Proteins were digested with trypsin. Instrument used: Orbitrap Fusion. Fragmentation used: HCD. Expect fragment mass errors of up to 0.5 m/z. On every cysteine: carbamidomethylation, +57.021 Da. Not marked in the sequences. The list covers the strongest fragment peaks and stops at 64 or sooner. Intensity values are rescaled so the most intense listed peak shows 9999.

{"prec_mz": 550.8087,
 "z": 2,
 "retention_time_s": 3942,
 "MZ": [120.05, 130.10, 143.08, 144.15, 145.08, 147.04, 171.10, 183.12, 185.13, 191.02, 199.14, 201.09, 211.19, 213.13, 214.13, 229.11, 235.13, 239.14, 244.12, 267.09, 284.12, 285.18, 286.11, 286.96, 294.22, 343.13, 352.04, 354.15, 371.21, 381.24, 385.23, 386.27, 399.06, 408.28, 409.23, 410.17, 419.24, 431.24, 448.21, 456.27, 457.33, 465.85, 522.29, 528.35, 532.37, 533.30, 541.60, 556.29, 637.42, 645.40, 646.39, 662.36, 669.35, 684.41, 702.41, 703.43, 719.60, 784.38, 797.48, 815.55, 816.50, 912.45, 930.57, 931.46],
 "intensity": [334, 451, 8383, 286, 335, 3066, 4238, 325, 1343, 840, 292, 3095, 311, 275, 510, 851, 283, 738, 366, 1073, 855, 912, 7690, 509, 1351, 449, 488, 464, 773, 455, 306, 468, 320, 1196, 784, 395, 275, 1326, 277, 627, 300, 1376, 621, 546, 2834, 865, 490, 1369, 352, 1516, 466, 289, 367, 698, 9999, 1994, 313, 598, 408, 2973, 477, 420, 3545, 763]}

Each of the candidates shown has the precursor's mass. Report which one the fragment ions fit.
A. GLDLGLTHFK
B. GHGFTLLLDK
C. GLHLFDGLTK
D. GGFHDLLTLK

Selected: A, GLDLGLTHFK.

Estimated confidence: 99%
Identified fragments: 147.04 [y1] | 294.22 [y2] | 431.24 [y3] | 532.37 [y4] | 645.40 [y5] | 702.41 [y6] | 815.55 [y7] | 408.28 [y7^2] | 930.57 [y8] | 465.85 [y8^2] | 522.29 [y9^2] | 171.10 [b2] | 286.11 [b3] | 456.27 [b5] | 130.10 [y1-NH3] | 684.41 [y6-H2O] | 797.48 [y7-H2O] | 912.45 [y8-H2O] | 381.24 [b4-H2O] | 143.08 [a2] | 371.21 [a4] | 120.05 [F immonium] | 533.30 [y4 iso1] | 646.39 [y5 iso1] | 703.43 [y6 iso1] | 816.50 [y7 iso1] | 931.46 [y8 iso1]